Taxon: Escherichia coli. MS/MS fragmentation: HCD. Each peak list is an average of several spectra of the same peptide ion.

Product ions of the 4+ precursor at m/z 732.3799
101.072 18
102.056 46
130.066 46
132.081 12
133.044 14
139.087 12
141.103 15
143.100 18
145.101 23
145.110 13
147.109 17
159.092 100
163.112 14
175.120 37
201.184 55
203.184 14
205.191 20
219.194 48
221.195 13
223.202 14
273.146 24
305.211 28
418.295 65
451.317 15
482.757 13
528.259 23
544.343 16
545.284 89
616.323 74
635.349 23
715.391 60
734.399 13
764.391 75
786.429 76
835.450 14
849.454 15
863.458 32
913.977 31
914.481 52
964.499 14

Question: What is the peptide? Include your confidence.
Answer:
  (+304.21)-LGC(+57.02)EVTEGK(+304.21)DEWQAVAPSWR, 99%

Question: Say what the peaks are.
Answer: y1 at 175.12, y4 at 545.28, y4++ at 273.15, y5 at 616.32, y6 at 715.39, y7 at 786.43, y8 at 914.48, b1 at 418.30, b3 at 635.35, b4 at 764.39, b5 at 863.46, b6 at 964.50, b10++ at 849.45, b11++ at 913.98, y4-NH3 at 528.26, internal-EGK(+304.21)D at 734.40, imm. Q at 101.07, imm. E at 102.06, imm. C(cam) at 133.04, imm. W at 159.09, cleaved tag at 305.21

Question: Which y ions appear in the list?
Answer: y1, y4, y5, y6, y7 and y8.

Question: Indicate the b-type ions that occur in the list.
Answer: b1, b3, b4, b5, b6, b10 and b11.